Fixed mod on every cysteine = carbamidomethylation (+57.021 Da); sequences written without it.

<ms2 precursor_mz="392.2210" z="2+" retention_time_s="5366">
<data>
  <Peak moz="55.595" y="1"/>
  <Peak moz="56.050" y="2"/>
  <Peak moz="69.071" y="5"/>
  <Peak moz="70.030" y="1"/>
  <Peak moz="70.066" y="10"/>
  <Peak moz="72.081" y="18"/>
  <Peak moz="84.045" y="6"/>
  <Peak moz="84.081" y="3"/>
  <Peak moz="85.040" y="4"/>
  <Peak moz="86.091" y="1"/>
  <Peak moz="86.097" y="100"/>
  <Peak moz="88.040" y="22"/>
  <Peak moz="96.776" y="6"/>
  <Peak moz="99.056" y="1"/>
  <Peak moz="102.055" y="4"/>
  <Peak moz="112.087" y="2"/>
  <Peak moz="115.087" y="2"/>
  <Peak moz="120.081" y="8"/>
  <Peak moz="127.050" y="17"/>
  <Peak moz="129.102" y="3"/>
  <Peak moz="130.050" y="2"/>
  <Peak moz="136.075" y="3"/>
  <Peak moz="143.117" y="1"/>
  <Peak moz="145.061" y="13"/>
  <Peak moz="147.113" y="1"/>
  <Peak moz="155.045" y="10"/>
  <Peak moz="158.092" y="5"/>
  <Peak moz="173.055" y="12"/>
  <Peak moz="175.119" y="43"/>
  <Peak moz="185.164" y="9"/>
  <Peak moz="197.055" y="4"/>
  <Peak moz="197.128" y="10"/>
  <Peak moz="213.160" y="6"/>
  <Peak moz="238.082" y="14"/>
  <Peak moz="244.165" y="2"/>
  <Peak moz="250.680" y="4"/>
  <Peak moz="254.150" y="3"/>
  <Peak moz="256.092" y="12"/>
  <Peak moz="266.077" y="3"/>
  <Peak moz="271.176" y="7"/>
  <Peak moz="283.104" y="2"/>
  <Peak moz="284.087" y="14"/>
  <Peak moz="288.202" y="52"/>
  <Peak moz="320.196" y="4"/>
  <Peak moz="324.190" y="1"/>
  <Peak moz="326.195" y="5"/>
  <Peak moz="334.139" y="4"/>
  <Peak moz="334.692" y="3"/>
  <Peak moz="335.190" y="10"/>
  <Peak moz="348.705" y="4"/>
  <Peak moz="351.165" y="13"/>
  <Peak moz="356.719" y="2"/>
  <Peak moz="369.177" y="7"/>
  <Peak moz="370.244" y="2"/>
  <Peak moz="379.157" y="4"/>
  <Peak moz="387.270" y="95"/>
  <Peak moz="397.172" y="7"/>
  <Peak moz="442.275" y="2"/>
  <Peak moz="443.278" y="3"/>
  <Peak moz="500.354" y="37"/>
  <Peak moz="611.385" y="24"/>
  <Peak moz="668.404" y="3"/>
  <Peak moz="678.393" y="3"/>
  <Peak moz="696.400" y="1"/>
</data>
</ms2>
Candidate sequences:
* (-17.03)-QVADVLR, favoured
Observed mass: 782.427 Da
Peak labels: 72.081 = immonium V; 84.045 = a1; 86.097 = immonium L/I; 88.040 = immonium D; 112.087 = immonium R-NH3; 158.092 = y1-NH3; 175.119 = y1; 185.164 = internal VL-CO; 213.160 = internal VL; 254.150 = a3; 271.176 = y2-NH3; 288.202 = y2; 369.177 = a4; 370.244 = y3-NH3; 379.157 = b4-H2O; 387.270 = y3; 397.172 = b4

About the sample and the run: Sample conditions: organism: Synechococcus; treatment: cyanophage infection. Proteolysis was carried out with trypsin. Fragmentation: HCD; instrument: Q Exactive.